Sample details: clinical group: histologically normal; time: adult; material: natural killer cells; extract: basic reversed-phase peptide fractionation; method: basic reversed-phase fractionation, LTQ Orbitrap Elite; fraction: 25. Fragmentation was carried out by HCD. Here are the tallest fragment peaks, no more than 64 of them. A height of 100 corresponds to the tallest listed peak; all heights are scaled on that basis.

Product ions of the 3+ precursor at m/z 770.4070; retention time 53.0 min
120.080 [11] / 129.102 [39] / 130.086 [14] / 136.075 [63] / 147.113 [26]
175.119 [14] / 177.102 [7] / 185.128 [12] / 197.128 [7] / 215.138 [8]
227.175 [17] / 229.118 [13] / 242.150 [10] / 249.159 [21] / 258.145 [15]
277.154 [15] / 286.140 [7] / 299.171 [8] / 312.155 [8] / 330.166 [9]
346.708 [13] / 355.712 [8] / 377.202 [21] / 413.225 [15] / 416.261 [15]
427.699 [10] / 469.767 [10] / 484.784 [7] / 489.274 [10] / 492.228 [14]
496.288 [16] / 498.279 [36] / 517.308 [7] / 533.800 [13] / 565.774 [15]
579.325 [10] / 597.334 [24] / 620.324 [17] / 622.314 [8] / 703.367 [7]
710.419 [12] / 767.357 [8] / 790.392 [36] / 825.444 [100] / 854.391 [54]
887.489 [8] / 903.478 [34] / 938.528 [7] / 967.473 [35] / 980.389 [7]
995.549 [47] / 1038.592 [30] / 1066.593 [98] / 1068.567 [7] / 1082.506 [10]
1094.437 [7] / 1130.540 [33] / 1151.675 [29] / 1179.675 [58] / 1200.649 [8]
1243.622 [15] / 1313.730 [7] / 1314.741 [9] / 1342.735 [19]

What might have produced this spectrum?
{"RLPETIDLGALYLSM(+15.99)KDTEK": 0.99}

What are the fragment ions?
| m/z | ion |
|---|---|
| 825.444 | b7 |
| 1066.593 | b10 |
| 136.075 | immonium Y |
| 1179.675 | b11 |
| 854.391 | y7 |
| 995.549 | b9 |
| 129.102 | y1-H2O |
| 790.392 | y7-CH4SO |
| 498.279 | b9++ |
| 967.473 | y8 |
| 903.478 | y8-CH4SO |
| 1130.540 | y9 |
| 1038.592 | a10 |
| 1151.675 | a11 |
| 147.113 | y1 |
| 597.334 | b5 |
| 249.159 | int. LY-CO |
| 377.202 | y3 |
| 1342.735 | b12 |
| 620.324 | y5 |
| 496.288 | b4 |
| 1243.622 | y10 |
| 565.774 | y9++ |
| 413.225 | b7++ |
| 277.154 | int. LY |
| 258.145 | y2-H2O |
| 175.119 | b3-H2O++ |
| 492.228 | y4 |
| 130.086 | y1-NH3 |
| 229.118 | int. ID |
| 346.708 | b6-H2O++ |
| 533.800 | b10++ |
| 710.419 | b6 |
| 185.128 | int. AL |
| 427.699 | y7++ |
| 242.150 | int. LGA |
| 489.274 | b9-H2O++ |
| 579.325 | b5-H2O |
| 469.767 | b8++ |
| 330.166 | int. TID |
| 1314.741 | a12 |
| 767.357 | y6 |
| 622.314 | y10++ |
| 299.171 | b5++ |
| 215.138 | int. TI |
| 355.712 | b6++ |
| 312.155 | int. TID-H2O |
| 286.140 | int. DLG |
| 197.128 | int. TI-H2O |
| 938.528 | b8 |